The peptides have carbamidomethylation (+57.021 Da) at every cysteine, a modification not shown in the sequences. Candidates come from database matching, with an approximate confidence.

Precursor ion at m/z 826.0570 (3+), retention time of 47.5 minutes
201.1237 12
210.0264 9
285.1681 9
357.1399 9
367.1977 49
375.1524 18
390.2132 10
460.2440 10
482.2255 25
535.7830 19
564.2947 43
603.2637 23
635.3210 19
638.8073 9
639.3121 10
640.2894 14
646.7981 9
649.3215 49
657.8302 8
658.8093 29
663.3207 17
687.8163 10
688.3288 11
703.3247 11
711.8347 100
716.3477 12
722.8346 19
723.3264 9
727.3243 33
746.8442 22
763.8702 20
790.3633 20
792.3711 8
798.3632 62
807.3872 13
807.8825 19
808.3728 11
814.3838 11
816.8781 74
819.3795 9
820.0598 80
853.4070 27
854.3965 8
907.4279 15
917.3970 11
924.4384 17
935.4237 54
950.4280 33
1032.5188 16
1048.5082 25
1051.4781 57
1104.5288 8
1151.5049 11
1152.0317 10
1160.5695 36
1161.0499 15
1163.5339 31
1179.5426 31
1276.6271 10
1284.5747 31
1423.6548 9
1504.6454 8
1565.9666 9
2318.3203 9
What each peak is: 285.1681: b2; 375.1524: int SAES; 390.2132: y4; 649.3215: b12++; 658.8093: y12++; 663.3207: y6; 722.8346: y14++; 763.8702: b14++; 792.3711: y7; 807.3872: b15++; 807.8825: b15++ isotope; 820.0598: parent-H2O+++; 907.4279: b17++; 950.4280: y9; 1032.5188: b9; 1051.4781: y10; 1152.0317: y22-NH3++; 1160.5695: b11; 1179.5426: y11
Proposed peptide: RQPYAVSTEAGHQTSAESWGTGR
Probability: 0.99
Mods: none
Theoretical neutral mass: 2475.1527 Da
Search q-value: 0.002
Protein match: Large ribosomal subunit protein uL4 C-terminal domain-containing protein (WBGene00284752, A0A8R1V4J0)
Protein's organism: Pristionchus pacificus
Order taken from the database: R1-Q2, P3-E9, A10-G11, S18-W19, G20-R23

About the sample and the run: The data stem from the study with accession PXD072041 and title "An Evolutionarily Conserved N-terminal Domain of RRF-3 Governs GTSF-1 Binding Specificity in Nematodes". Species in the dataset: Caenorhabditis briggsae and Pristionchus pacificus. Recorded for this sample: material: whole animals (gravid adults); genotype: wild type; treatment: IgG control (rabbit IgG); time: adult; extract: immunoprecipitation. Cleavage enzyme: trypsin. Instrument: Q Exactive Plus; fragmentation: HCD.